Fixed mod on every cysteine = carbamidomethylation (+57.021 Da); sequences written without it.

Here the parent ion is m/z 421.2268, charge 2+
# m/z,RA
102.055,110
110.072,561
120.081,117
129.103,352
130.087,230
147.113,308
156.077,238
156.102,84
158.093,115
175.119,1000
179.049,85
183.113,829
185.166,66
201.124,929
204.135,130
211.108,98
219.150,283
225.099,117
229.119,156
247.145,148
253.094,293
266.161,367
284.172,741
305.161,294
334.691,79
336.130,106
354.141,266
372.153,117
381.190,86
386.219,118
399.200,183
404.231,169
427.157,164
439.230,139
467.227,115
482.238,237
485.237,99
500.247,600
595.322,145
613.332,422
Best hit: EVITDHK, probability 99%
Elemental formula: C36H60N10O13
Cleavages seen: 5 of 6
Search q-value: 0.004
Assigned peaks: a1 (102.055), immonium H (110.072), y1-H2O (129.103), y1-NH3 (130.087), y1 (147.113), a2 (201.124), b2-H2O (211.108), internal DH-CO (225.099), b2 (229.119), internal DH (253.094), y2-H2O (266.161), y2 (284.172), internal TDH-H2O (336.130), internal TDH (354.141), y3-H2O (381.190), y3 (399.200), internal ITDH (467.227), y4-H2O (482.238), y4 (500.247), y5-H2O (595.322), y5 (613.332)

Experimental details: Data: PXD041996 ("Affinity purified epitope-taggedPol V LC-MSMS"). Material from Arabidopsis thaliana was analysed. Sample details: strain: T87 cell line; material: cultured cells; genotype: stably expressing 3xFLAG-10xHis-NRPE1 and GFP; extract: anti-FLAG affinity purified Pol V complex; medium: JPL3 medium. Proteolysis: trypsin. Measured on Q Exactive (HCD).